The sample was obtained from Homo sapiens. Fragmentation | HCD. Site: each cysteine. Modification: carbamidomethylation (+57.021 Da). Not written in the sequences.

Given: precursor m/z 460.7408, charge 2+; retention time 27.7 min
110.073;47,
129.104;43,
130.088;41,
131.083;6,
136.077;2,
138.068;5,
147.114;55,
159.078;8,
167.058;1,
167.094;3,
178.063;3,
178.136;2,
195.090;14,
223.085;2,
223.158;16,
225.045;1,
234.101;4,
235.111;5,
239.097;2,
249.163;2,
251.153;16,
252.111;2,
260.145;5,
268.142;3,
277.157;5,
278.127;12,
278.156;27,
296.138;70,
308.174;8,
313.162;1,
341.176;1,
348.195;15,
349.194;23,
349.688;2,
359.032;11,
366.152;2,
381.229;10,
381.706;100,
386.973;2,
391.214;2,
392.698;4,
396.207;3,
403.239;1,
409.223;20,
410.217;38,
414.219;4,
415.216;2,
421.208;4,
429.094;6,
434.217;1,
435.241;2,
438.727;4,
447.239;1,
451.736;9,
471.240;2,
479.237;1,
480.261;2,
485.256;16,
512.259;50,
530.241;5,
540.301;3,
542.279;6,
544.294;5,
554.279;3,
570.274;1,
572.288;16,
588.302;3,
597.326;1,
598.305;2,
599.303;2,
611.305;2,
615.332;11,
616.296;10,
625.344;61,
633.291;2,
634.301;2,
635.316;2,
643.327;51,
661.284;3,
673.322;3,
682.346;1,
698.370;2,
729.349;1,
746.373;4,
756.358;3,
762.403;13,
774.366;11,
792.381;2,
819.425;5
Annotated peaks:
110.073	imm(H)
129.104	y1-H2O
130.088	y1-NH3
131.083	a2
136.077	imm(Y)
147.114	y1
159.078	b2
167.094	GH-CO internal
195.090	GH internal
223.158	HI-CO internal
235.111	YA internal
249.163	IY-CO internal
251.153	HI internal
260.145	y2-H2O
268.142	a3
277.157	IY internal
278.127	b3-H2O
278.156	y2
296.138	b3
308.174	GHI internal
313.162	b6-H2O++
348.195	IYA internal
349.194	y3
366.152	YAM internal
381.229	a4
381.706	y6++
391.214	b4-H2O
409.223	b4
410.217	y7++
414.219	HIY internal
451.736	p-H2O++
471.240	GHIY internal
479.237	IYAM internal
485.256	HIYA internal
512.259	y4
544.294	a5
554.279	b5-H2O
572.288	b5
615.332	a6
625.344	y5
643.327	b6
746.373	a7
756.358	b7-H2O
762.403	y6
774.366	b7
819.425	y7
Proposed peptide: TGHIYAMK [0.99]
Modified residues: none | Calculated mass: 919.4586 Da | Share of listed intensity explained: 88% | Cleavages seen: 7 of 7 | Taxon: Homo sapiens | Measured neutral mass: 919.467 Da | Order not shown by the fragments: none